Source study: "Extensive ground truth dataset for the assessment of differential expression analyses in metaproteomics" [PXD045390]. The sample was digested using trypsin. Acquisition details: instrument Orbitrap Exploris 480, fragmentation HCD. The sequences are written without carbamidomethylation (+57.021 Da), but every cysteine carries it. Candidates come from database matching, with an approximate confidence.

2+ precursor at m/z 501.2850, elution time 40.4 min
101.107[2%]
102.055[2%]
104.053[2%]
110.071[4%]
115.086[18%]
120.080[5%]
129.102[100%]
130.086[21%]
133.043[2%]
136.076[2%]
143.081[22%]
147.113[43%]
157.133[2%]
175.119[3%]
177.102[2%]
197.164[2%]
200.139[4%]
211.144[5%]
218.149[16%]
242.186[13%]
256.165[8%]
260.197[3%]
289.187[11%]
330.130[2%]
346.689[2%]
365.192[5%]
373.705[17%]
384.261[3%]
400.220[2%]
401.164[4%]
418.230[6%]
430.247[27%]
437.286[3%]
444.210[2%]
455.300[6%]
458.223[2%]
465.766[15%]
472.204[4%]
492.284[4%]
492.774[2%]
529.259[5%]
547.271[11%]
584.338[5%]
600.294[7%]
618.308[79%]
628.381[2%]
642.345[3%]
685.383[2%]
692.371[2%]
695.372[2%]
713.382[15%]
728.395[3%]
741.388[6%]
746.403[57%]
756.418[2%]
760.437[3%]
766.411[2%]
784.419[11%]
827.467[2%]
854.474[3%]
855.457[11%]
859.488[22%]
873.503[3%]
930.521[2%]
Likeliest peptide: AALKAEAEAK (75%)
Interpreted peaks: [(147.113, "y1 +K"), (218.149, "y2 +A"), (418.230, "y4 +AE"), (547.271, "y5 +E"), (618.308, "y6 +A"), (746.403, "y7 +K"), (373.705, "y7++"), (859.488, "y8 +L"), (430.247, "y8++"), (930.521, "y9 +A"), (465.766, "y9++"), (143.081, "b2 +AA"), (256.165, "b3 +L"), (384.261, "b4 +K"), (455.300, "b5 +A"), (584.338, "b6 +E"), (784.419, "b8 +AE"), (855.457, "b9 +A"), (129.102, "y1-H2O"), (130.086, "y1-NH3"), (200.139, "y2-H2O"), (400.220, "y4-H2O"), (529.259, "y5-H2O"), (600.294, "y6-H2O"), (728.395, "y7-H2O"), (365.192, "y7-NH3++"), (437.286, "b5-H2O"), (766.411, "b8-H2O"), (115.086, "a2"), (827.467, "a9"), (492.284, "p-H2O++"), (492.774, "p-NH3++"), (242.186, "internal LK"), (330.130, "internal EAE"), (401.164, "internal AEAE"), (101.107, "immonium K"), (102.055, "immonium E")]